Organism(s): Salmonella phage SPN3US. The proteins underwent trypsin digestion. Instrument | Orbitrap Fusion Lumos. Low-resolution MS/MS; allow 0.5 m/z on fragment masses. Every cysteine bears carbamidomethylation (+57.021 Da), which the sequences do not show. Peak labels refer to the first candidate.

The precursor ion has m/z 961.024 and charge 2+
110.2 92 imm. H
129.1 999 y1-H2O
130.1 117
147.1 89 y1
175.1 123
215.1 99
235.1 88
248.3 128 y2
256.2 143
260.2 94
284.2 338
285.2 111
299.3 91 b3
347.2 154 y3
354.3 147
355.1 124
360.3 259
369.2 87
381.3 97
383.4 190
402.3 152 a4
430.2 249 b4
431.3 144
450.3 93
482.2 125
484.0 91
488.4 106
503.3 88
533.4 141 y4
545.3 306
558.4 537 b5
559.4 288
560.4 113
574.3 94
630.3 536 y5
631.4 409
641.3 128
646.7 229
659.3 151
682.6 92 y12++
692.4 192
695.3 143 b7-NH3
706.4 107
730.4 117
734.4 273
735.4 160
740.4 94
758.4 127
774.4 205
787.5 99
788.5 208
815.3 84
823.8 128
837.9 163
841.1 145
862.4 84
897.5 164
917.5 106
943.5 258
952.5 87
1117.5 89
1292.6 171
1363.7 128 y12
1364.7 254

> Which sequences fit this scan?
KLGMKPGEAIEHPWVTK, near certain

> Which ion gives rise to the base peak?
The peak at m/z 129.1 belongs to y1-H2O, i.e. the last residue (K), charge 1+ after loss of water.

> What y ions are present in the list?
y1, y2, y3, y4, y5 and y12.

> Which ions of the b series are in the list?
b3, b4 and b5.